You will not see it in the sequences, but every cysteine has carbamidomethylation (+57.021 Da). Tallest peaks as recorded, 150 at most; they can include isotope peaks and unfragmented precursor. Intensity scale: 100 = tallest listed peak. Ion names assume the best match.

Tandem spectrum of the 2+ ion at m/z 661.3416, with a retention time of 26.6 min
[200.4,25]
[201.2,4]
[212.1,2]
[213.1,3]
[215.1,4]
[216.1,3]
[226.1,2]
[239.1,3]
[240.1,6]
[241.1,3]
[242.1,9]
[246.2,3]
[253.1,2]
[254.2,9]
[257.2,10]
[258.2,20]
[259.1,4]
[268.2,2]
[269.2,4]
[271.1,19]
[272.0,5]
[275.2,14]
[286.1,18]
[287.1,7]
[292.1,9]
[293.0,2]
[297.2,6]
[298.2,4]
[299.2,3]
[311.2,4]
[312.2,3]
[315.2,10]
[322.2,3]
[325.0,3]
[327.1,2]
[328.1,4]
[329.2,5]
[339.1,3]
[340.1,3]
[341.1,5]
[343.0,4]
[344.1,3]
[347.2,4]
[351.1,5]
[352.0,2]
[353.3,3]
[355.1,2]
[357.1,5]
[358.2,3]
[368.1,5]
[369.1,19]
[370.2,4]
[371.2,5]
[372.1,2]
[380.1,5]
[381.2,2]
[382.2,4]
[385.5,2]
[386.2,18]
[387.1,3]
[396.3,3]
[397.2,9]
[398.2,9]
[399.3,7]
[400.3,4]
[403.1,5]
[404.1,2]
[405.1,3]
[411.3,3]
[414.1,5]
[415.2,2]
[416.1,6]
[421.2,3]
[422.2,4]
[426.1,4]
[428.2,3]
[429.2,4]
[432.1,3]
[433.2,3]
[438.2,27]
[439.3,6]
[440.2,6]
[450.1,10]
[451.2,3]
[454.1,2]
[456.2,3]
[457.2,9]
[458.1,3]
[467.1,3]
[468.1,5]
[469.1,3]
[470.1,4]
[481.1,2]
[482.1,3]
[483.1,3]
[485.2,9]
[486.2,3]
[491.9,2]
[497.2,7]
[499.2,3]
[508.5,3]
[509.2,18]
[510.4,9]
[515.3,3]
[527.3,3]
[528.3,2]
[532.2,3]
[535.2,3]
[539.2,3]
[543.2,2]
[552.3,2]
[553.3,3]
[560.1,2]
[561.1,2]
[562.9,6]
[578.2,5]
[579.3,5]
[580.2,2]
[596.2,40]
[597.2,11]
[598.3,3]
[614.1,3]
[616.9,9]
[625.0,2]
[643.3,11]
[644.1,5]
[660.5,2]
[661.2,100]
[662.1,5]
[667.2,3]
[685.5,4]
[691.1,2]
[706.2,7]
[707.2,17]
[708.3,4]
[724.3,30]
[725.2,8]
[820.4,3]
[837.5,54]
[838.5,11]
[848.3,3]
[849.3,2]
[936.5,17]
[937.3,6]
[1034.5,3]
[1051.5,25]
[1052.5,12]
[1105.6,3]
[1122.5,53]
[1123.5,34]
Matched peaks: y2 (275.2), y3 (438.2), y4 (509.2), y5 (596.2), y6 (724.3), y7 (837.5), y8 (936.5), y9 (1051.5), y10 (1122.5), b3 (271.1), b4 (386.2), b5 (485.2), y3-NH3 (421.2), y5-H2O (578.2), y7-NH3 (820.4), b3-H2O (253.1), b4-H2O (368.1), b4-NH3 (369.1), b5-H2O (467.1), b5-NH3 (468.1), a5 (457.2), b4-NH3 13C (370.2), b4 13C (387.1), y3 13C (439.3), b5 13C (486.2), y5 13C (597.2), y6 13C (725.2), y7 13C (838.5), y8 13C (937.3), y9 13C (1052.5), y10 13C (1123.5)
Top candidate: AQADVIQSAYQK
ID confidence: 0.99
Modified residues: none
Bonds covered: 9 of 11
From protein: Polyketide synthase PksN (pksN, O31782)
Position in protein: 2857-2868
Species: Bacillus subtilis
Observed mass: 1320.669 Da

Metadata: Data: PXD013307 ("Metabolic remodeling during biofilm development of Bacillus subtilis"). Derived from Bacillus subtilis subsp. subtilis NCIB 3610 = ATCC 6051 = DSM 10. Recorded for this sample: strain: NCIB 3610; material: pellicle biofilm cells; time: 32 h. enzyme=trypsin. Acquired with HCD fragmentation. The fragment scans are low resolution (about ±0.5 m/z).